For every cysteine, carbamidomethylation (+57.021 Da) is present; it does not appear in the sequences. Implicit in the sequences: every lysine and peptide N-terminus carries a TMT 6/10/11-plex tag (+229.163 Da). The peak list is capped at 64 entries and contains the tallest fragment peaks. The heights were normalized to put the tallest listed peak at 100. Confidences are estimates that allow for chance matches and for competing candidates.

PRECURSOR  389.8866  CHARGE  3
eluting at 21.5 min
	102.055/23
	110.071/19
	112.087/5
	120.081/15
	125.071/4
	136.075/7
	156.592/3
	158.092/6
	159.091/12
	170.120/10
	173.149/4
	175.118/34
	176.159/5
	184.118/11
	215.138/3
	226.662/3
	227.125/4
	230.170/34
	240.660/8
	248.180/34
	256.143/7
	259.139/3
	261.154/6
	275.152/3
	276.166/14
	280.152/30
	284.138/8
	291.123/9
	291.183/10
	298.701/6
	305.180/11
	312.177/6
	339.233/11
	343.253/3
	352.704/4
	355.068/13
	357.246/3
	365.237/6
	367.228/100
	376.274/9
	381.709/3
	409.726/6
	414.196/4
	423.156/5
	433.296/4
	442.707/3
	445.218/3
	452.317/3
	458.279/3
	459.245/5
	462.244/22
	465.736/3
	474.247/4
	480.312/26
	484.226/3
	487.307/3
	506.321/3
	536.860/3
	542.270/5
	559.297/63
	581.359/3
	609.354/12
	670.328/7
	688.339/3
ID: HLEPWTR - firm, 99%
PTMs: only the fixed ones; Elemental formula: C51[13C]4H83N14[15N]O13; Theoretical neutral mass: 1166.6399 Da; Precursor mass error: -1.7 ppm; Share of listed intensity explained: 69%; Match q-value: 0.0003; Protein: CTP synthase (pyrG, A0A6P1ZC07); Observed mass: 1166.638 Da
Peak labels: imm E (102.06), imm H (110.07), imm R-NH3 (112.09), y1-NH3 (158.09), imm W (159.09), y1 (175.12), b1^2 (184.12), tag ion (230.17), b2^2 (240.66), internal-PW-CO (256.14), y2-NH3 (259.14), y2 (276.17), y4^2 (280.15), internal-PW (284.14), b3^2 (305.18), a1 (339.23), b1 (367.23), y3-NH3 (445.22), a2 (452.32), y3 (462.24), b2 (480.31), y4-NH3 (542.27), y4 (559.30), a3 (581.36), b3 (609.35), y5-H2O (670.33), y5 (688.34)

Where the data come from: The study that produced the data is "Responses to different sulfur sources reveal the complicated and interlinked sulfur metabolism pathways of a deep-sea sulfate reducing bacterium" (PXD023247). Sample from Oceanidesulfovibrio marinus. The enzyme used for digestion was trypsin. MS/MS on Q Exactive Plus, fragmentation by HCD.